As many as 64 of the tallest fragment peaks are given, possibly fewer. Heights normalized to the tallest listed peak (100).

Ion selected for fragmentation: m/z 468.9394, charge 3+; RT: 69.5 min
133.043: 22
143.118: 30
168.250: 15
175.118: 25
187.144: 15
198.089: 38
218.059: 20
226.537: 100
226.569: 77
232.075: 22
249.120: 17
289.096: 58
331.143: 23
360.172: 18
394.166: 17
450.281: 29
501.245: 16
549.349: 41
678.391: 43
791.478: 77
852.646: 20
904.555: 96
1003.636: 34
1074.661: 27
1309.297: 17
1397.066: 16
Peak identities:
- y1, 175.118
- y3, 450.281
- y4, 549.349
- y5, 678.391
- y6, 791.478
- y7, 904.555
- y8, 1003.636
- y9, 1074.661
- b3, 331.143
- b5, 501.245
- a2, 143.118
- GC[Carbamidomethyl] internal, 218.059
- C[Carbamidomethyl]A internal, 232.075
- GC[Carbamidomethyl]A internal, 289.096
- C(cam) immonium, 133.043
Putative IDs:
- IGC[Carbamidomethyl]AVIIEVFKR, probability 99%
PTMs: carbamidomethylation on C3; Calculated monoisotopic mass: 1403.7959 Da; Intensity explained: 62%; Bonds covered: 8 of 11; Precursor neutral mass: 1403.796 Da; Order not shown by the fragments: I1-C3, F10-K11

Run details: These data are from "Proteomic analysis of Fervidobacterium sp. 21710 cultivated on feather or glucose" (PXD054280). Sample details: organism: Fervidobacterium sp; strain: DSM 21710; genome: CP126500. For digestion, trypsin was used. The measurements were made on Orbitrap Exploris 480.